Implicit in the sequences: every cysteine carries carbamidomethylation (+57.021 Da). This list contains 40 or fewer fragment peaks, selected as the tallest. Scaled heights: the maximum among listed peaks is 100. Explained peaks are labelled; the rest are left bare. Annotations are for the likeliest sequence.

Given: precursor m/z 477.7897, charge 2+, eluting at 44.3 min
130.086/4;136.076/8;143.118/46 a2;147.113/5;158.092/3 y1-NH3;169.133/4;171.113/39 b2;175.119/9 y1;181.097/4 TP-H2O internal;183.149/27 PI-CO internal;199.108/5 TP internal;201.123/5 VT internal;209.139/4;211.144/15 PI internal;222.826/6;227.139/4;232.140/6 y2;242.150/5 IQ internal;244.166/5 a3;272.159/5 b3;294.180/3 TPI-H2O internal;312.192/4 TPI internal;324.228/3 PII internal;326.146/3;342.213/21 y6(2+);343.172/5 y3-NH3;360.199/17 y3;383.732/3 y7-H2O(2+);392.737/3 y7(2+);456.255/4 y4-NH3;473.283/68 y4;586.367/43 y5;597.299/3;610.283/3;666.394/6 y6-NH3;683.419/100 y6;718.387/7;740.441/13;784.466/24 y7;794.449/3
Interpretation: AVTPIIQGR [0.99]
Mods: none | Formula: C42H75N13O12 | Calculated monoisotopic mass: 953.5658 Da | Error: -1.0 ppm | Backbone bonds with an ion: 7 of 8 | Source protein: RNA helicase (KK1_016876, A0A151T5P5) | Species: Cajanus cajan | Measured neutral mass: 953.565 Da | Residues whose order the peaks leave open: A1-V2

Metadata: The biological source of the sample is Cajanus cajan. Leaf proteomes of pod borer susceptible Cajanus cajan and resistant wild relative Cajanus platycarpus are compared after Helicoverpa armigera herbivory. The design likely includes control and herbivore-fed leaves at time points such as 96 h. The protease here was trypsin. MS/MS acquired on Q Exactive HF.